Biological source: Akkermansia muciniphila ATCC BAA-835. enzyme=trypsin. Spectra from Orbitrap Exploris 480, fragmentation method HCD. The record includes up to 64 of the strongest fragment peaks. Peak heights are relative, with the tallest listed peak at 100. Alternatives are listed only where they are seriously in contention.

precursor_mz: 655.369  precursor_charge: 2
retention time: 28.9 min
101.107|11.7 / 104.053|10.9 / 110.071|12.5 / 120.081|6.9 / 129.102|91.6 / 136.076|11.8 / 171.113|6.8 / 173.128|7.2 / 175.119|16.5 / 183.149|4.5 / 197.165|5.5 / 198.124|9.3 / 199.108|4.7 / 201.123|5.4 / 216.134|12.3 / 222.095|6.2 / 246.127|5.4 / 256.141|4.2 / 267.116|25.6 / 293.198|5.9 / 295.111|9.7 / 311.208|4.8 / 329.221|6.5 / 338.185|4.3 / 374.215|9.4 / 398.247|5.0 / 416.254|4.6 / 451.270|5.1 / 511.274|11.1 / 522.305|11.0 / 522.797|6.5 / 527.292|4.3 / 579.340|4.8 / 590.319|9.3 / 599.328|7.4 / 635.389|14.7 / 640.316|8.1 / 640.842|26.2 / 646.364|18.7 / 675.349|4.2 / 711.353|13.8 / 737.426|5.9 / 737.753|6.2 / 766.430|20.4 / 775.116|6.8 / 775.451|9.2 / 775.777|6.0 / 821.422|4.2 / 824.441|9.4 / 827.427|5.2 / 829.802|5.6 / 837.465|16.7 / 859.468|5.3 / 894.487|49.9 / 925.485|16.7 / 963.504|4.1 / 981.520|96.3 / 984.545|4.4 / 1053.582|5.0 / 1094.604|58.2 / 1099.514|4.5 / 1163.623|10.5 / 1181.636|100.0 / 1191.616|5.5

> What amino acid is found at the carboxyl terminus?
Arginine, symbol R.

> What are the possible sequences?
- KSLSGAMLALYR - 99%

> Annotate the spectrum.
ion	m/z
a1+	101.11
immonium M	104.05
immonium Y	136.08
internal SL-CO	173.13
y1+	175.12
b2-H2O+	198.12
b2-NH3+	199.11
internal SL	201.12
b2+	216.13
b3-H2O+	311.21
b3+	329.22
y2+	338.19
b4+	416.25
y3+	451.27
y4+	522.31
y5+	635.39
p-H2O++	646.36
b7+	675.35
y6+	766.43
y7+	837.47
b9+	859.47
y8+	894.49
y9-H2O+	963.50
y9+	981.52
y10+	1094.60
y11-H2O+	1163.62
y11+	1181.64

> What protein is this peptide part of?
L-fucose transporter (Amuc_1833, B2UN40), residues 476 to 487.

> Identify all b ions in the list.
b2, b3, b4, b7 and b9.

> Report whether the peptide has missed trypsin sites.
Missed cleavages: 1; C-terminal to K1.

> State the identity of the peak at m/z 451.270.
At m/z 451.270 the ion is y3+, which denotes the last 3 residues (LYR), charge 1+.